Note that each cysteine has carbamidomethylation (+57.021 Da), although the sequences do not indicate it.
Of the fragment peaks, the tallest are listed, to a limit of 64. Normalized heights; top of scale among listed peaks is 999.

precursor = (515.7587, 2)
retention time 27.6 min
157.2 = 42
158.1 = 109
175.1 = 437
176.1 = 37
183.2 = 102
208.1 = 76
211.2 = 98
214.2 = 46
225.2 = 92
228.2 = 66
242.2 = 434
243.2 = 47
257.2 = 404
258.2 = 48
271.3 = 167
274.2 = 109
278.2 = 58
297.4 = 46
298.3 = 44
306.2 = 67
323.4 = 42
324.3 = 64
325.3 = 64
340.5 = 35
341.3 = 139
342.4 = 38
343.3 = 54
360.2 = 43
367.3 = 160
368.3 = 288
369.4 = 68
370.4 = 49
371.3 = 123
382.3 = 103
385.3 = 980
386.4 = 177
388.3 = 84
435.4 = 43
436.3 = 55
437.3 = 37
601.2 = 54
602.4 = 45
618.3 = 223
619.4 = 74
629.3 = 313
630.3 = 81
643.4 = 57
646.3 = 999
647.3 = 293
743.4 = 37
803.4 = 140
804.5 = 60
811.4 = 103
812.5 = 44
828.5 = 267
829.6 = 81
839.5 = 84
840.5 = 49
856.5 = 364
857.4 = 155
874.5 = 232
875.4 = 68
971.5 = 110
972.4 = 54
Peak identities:
mz,ion
157.2,y1-18
158.1,y1-17
175.1,y1
211.2,b2-17
228.2,b2
271.3,y2-17
360.2,a3
367.3,y3-18
368.3,y3-17
369.4,y3-17 iso1
371.3,b3-17
385.3,y3
386.4,y3 iso1
388.3,b3
618.3,a5
629.3,b5-17
630.3,b5-17 iso1
643.4,y5
646.3,b5
647.3,b5 iso1
743.4,b6
803.4,y6
804.5,y6 iso1
828.5,a7
839.5,b7-17
840.5,b7-17 iso1
856.5,b7
874.5,y7
875.4,y7 iso1
Top hit: RACEEPIR
Reliability: 0.99
Modifications: only the fixed ones
Mass error: +0.3 ppm
Cleavages seen: 6 of 7
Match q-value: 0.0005
Neutral mass: 1029.503 Da
Order taken from the database: none

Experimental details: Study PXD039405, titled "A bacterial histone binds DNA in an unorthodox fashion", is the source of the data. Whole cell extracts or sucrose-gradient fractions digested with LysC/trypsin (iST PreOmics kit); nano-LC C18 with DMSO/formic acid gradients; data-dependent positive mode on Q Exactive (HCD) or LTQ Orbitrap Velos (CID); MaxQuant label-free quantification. Sample details: organism: Bdellovibrio bacteriovorus; material: cells; extract: sucrose gradient top fraction (soluble cytosolic proteins); method: LTQ Orbitrap Velos, CID, 120 min stepped gradient. The digest was prepared with trypsin. Ion dissociation was performed by CID. Expect fragment mass errors of up to 0.5 m/z.